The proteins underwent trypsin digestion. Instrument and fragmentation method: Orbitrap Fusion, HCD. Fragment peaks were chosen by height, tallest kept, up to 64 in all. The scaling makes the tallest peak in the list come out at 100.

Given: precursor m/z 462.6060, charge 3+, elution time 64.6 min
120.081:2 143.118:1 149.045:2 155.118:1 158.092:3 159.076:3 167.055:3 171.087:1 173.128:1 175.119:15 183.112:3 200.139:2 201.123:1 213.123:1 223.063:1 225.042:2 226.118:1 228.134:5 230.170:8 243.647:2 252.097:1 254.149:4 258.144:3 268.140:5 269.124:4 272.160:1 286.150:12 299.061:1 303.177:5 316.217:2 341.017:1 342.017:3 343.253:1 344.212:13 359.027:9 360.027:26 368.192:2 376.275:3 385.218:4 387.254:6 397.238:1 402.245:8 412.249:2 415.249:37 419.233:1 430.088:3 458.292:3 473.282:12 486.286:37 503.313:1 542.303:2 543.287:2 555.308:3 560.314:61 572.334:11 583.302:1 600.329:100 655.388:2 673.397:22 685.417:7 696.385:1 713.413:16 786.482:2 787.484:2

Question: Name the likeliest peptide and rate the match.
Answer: [TMT6plex]-NAANILSAVQR
Estimated confidence: confident
Competing matches: none close

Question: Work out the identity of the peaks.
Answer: 158.092 y1-NH3+ | 159.076 internal SA | 173.128 internal LS-CO | 175.119 y1+ | 183.112 internal LS-H2O | 200.139 internal NI-CO | 201.123 internal LS | 228.134 internal NI | 230.170 cleaved tag | 254.149 internal LSA-H2O | 258.144 internal SAV | 272.160 internal LSA | 286.150 y2-NH3+ | 303.177 y2+ | 316.217 a1+ | 344.212 b1+ | 385.218 y3-NH3+ | 387.254 a2+ | 397.238 b2-H2O+ | 402.245 y3+ | 415.249 b2+ | 458.292 a3+ | 473.282 y4+ | 486.286 b3+ | 542.303 y5-H2O+ | 543.287 y5-NH3+ | 560.314 y5+ | 572.334 a4+ | 583.302 b4-NH3+ | 600.329 b4+ | 655.388 y6-H2O+ | 673.397 y6+ | 685.417 a5+ | 696.385 b5-NH3+ | 713.413 b5+ | 786.482 y7+

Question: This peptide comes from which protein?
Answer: RE33981p (anon-EST:Posey268, Q9W5T4), residues 130 to 140.

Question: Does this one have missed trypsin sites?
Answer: None present.

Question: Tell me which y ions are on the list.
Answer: y1, y2, y3, y4, y5, y6 and y7.